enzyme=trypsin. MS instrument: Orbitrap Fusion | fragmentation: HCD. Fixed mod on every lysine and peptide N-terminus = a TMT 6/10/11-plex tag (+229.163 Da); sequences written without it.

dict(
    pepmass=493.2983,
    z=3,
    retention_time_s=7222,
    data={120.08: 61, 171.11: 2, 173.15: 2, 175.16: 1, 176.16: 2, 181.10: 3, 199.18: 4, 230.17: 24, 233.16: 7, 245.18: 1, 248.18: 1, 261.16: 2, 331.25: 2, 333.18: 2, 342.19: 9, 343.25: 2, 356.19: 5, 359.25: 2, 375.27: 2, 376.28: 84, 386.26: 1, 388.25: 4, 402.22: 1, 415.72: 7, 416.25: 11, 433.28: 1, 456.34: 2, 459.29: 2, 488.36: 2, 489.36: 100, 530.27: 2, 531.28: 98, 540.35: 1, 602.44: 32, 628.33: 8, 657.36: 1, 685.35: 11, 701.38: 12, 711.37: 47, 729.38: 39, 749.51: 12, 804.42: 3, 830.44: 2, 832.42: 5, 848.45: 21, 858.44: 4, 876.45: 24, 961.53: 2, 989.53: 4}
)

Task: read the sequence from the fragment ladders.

Precursor m/z 493.2983 at 3+ works out to 1476.873 Da neutral mass.

y series (read from the C-terminus; start 19.018, water plus a proton):
y1 376.28: +357.26 = K(+229.16)
y2 489.36: +113.08 = L/I
y3 602.44: +113.08 = L/I
y4 749.51: +147.07 = F
From the end of the y ladder to the whole peptide (MH+): 728.37 = an unread stretch

The b series is read from the N-terminus and starts from a proton (1.007):
b1 416.25: +415.24 = W with the terminal +229.16
b2 531.28: +115.03 = D
b3 628.33: +97.05 = P
b4 729.38: +101.05 = T
b5 876.45: +147.07 = F
b6 989.53: +113.08 = L/I
Whole peptide (MH+, less water) minus the last b ion: 470.34 = perhaps K(+229.16) + L/I (order unknown)

WDPTFLLK is the matched peptide, and its calculated mass is 1476.875 Da. Caveat: nothing in these steps tells L from I.

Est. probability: 0.99
Explained peaks:
mz,ion
376.28,y1
489.36,y2
245.18,y2^2
602.44,y3
749.51,y4
416.25,b1
531.28,b2
628.33,b3
729.38,b4
876.45,b5
989.53,b6
359.25,y1-NH3
711.37,b4-H2O
858.44,b5-H2O
388.25,a1
701.38,a4
848.45,a5
961.53,a6
233.16,int. FL-CO
261.16,int. FL
120.08,immonium F
230.17,whole tag